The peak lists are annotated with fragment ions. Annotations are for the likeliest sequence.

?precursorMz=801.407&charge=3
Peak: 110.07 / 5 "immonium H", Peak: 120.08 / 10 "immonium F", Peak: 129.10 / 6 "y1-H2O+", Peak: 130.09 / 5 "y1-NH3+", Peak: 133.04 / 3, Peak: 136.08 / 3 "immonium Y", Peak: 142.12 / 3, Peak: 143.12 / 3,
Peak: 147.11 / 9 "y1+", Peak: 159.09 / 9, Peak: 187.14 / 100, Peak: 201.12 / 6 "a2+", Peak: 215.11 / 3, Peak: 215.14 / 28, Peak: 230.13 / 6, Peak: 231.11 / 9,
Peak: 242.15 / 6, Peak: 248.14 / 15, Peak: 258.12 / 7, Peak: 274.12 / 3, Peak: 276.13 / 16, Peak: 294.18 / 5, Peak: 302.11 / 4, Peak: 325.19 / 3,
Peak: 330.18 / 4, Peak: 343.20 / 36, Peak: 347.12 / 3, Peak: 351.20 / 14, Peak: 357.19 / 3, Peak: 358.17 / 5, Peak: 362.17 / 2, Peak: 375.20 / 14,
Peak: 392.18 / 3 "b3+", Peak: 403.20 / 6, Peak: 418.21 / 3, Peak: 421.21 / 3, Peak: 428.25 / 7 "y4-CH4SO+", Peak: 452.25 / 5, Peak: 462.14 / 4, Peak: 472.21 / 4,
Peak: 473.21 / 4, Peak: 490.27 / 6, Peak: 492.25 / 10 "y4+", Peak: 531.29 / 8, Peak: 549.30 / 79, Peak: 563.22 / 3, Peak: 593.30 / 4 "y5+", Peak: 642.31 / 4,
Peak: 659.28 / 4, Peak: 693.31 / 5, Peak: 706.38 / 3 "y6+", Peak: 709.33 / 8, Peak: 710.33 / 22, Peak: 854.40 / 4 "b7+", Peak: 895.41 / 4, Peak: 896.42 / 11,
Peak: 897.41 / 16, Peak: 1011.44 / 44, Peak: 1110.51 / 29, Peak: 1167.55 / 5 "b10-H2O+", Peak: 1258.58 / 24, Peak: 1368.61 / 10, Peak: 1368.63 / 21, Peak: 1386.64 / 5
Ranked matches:
#1 DIYLHPDPFSVQNGLLTPTM[Oxidation]K (0.90)
Formula: C109H168N26O33S; Intensity explained: 11%; Cleavages seen: 6 of 20; Measured neutral mass: 2401.199 Da

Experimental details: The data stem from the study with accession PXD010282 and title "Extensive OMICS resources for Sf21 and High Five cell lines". The study covers Spodoptera frugiperda and Trichoplusia ni. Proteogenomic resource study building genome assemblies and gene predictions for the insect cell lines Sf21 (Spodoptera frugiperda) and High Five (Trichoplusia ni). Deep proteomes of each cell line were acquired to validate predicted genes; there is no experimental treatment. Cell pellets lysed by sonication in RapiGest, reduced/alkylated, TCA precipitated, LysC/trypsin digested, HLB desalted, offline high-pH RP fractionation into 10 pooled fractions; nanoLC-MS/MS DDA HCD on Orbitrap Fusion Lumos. Experimental condition: strain: Sf21; material: cells; extract: tryptic peptides, high pH reversed-phase prefractionated; method: MaxQuant Andromeda peak list, HCD FTMS. Protease used: trypsin. Fragment m/z values are singly charged equivalents where a charge could be assigned, and as recorded otherwise.